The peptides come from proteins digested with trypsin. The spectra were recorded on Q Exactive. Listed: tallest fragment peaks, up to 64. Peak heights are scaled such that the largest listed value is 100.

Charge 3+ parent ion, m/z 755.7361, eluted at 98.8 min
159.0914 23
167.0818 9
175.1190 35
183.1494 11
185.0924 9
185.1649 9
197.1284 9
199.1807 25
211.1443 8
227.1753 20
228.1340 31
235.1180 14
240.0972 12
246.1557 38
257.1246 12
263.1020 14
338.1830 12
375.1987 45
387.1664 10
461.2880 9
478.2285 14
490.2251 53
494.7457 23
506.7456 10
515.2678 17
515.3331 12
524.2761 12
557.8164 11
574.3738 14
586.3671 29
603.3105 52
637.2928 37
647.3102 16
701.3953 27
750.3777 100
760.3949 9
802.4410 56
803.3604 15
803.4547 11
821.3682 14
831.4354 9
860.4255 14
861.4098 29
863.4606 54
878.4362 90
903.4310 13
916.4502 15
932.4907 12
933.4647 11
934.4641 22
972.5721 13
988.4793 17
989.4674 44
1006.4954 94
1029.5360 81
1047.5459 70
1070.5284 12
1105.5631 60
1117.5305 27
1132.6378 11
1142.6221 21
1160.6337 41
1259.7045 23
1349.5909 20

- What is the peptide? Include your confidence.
  ILPHLSSDPSIVQQFLDEAR
Conf.: 99%

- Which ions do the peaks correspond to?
  167.0818  PS-H2O internal
175.1190  y1
183.1494  LP-CO internal
185.0924  PS internal
199.1807  a2
211.1443  LP internal
227.1753  b2
228.1340  VQ internal
235.1180  PH internal
246.1557  y2
257.1246  QQ internal
338.1830  HLS internal
375.1987  y3
461.2880  b4
490.2251  y4
494.7457  y8-H2O^2
515.2678  b10-H2O^2
524.2761  b10^2
574.3738  b5
603.3105  y5
637.2928  PHLSSD internal
750.3777  y6
860.4255  y7-H2O
861.4098  y7-NH3
863.4606  b8
878.4362  y7
988.4793  y8-H2O
989.4674  y8-NH3
1006.4954  y8
1029.5360  b10-H2O
1047.5459  b10
1105.5631  y9
1132.6378  a11
1142.6221  b11-H2O
1160.6337  b11
1259.7045  b12

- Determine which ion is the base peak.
  The ion y6 gives the peak at m/z 750.3777; it corresponds to the last 6 residues (FLDEAR), charge 1+.

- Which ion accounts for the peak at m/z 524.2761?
  At m/z 524.2761 the ion is b10^2, which denotes the first 10 residues (ILPHLSSDPS), charge 2+.

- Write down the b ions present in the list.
  b2, b4, b5, b8, b10, b11 and b12.